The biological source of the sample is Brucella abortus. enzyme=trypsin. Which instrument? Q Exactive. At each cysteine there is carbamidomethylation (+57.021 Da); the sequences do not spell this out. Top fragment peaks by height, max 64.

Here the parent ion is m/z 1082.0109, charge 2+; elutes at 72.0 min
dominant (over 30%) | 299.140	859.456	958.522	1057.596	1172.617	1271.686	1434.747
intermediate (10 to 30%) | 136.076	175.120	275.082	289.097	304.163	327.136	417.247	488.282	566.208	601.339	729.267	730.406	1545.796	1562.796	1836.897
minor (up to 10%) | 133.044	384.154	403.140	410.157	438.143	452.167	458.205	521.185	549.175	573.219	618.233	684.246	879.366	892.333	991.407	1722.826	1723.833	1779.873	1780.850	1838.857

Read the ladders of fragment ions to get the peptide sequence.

The precursor is at m/z 1082.0109, its charge is 2+, and its neutral mass is 2162.007 Da.

With water plus a proton (19.018) as the starting point, the y ladder from the C-terminus reads:
y1 175.120: +156.102 = R
y2 304.163: +129.043 = E
y3 417.247: +113.084 = L/I
y4 488.282: +71.035 = A
y6 730.406: +242.124 = a gap consistent with E + L/I, or K + N
y7 859.456: +129.050 = E
y8 958.522: +99.066 = V
y9 1057.596: +99.074 = V
y10 1172.617: +115.021 = D
y11 1271.686: +99.069 = V
y12 1434.747: +163.061 = Y
y13 1562.796: +128.049 = Q
y14 1722.826: +160.030 = C(+57.02)
MH+ minus the last y ion: 440.19 = a gap (residues unknown)

Reading the b ions from the N-terminus, with a proton (1.007) as the start:
b2 327.136: +326.129 = perhaps Y + Y
b3 384.154: +57.018 = G
b? 729.267: +345.113 = a gap (residues unknown)
b? 892.333: +163.066 = Y
b? 991.407: +99.074 = V

b 384.154 plus y 1722.826 differs from the neutral mass plus two protons by 57.04 = G

Sequence with mass gaps: [326.129]GGCQYVDVVE[242.124]ALER. Any L could be I.

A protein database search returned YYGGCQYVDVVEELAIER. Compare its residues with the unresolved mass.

326.129 = YY (calculated 326.127)
242.124 = EL (calculated 242.127)
Calculated mass 2161.999 Da; observed 2162.007 Da.

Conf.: almost certain, 99%
Peak assignments:
1172.617 y10
1271.686 y11
1434.747 y12
958.522 y8
859.456 y7
1057.596 y9
299.140 a2
136.076 immonium Y
1562.796 y13
1836.897 y16
730.406 y6
175.120 y1
488.282 y4
304.163 y2
417.247 y3
1545.796 y13-NH3
327.136 b2
729.267 b6
275.082 int(GGC)
289.097 int(CQ)
1723.833 y14 M+1
133.044 immonium C(cam)
403.140 int(GGCQ)
1722.826 y14
991.407 b8
892.333 b7
1779.873 y15
438.143 int(YGGC)
384.154 b3